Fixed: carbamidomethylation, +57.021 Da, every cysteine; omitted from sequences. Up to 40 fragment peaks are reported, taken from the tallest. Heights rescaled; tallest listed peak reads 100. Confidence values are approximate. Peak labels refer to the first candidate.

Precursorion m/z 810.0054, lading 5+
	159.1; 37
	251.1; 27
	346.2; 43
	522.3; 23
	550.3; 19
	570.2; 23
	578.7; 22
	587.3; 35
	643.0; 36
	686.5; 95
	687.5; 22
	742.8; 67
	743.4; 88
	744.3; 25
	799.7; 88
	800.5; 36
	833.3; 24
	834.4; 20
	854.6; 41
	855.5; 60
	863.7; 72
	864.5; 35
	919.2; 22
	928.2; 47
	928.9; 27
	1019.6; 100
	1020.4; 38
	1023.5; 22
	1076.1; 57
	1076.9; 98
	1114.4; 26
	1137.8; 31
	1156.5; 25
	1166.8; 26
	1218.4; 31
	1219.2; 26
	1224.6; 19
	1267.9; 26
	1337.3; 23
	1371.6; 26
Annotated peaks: 587.3 = y4 | 833.3 = y6 | 1019.6 = y7 | 1156.5 = y8 | 578.7 = y8²⁺ | 643.0 = y10²⁺ | 1371.6 = y11 | 686.5 = y11²⁺ | 799.7 = y13²⁺ | 863.7 = y14²⁺ | 928.2 = y15²⁺ | 1218.4 = y20²⁺ | 1267.9 = y21²⁺ | 928.9 = y23³⁺ | 1076.1 = y28³⁺ | 251.1 = b2 | 550.3 = b4 | 1023.5 = b19²⁺ | 570.2 = y4-NH3 | 346.2 = b3-H2O | 522.3 = a4 | 159.1 = immonium W | 1020.4 = y7 isotope
Likeliest peptide: YSLWSAIGLSIALHVGFDNFEQLLSGAHWMDQHFR
P(correct): 99%
Formula: C188H269N49O50S | Monoisotopic mass: 4044.9734 Da | Precursor mass error: +4.3 ppm | Intensity explained: 59% | Bonds covered: 16 of 34 | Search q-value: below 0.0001 | Species: Homo sapiens | Precursor neutral mass: 4044.991 Da | Order not shown by the fragments: Y1-S2, L3-W4, S5-I7, G8-A12, L13-H14, G16-N19, G26-A27, M30-D31, Q32-R35

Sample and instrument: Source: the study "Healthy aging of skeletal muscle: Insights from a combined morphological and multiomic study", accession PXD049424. The sample was taken from Homo sapiens. Sample details: material: skeletal muscle biopsy; clinical group: healthy (no neuromuscular disorder); extract: whole tissue protein lysate, tryptic digest. Proteins were proteolysed with trypsin. Recorded with HCD fragmentation (instrument: Orbitrap Fusion Lumos). Fragment tolerance: 0.5 m/z.